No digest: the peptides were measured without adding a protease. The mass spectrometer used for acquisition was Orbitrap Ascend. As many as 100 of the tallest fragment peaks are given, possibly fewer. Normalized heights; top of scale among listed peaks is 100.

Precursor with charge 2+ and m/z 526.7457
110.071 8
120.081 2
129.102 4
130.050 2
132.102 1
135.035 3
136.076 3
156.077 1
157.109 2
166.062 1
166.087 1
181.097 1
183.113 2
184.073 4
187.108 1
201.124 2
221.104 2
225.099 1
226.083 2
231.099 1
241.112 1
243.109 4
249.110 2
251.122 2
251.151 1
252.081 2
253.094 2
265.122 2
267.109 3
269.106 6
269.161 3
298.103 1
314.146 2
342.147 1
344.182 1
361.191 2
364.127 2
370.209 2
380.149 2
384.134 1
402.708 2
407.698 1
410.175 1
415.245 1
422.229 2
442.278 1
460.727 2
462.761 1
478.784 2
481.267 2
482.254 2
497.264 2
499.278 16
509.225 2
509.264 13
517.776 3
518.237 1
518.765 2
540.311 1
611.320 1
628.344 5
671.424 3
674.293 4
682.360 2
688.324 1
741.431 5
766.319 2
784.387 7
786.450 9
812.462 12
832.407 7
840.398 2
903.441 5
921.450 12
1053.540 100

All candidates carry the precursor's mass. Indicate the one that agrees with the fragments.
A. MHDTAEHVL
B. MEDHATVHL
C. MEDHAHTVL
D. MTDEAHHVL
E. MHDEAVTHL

E, namely MHDEAVTHL. Matches (b and y ions) = 6 for A, 4 for B, 3 for C, 2 for D and 9 for E.

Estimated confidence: 0.99
What each peak is: 921.450 (y8) | 110.071 (H immonium) | 784.387 (y7) | 269.106 (b2) | 903.441 (y8-H2O) | 269.161 (y2) | 370.209 (y3) | 766.319 (b7-H2O) | 241.112 (a2) | 540.311 (y5) | 384.134 (b3) | 518.237 (p-NH3++) | 132.102 (y1) | 251.151 (y2-H2O) | 342.147 (b6++)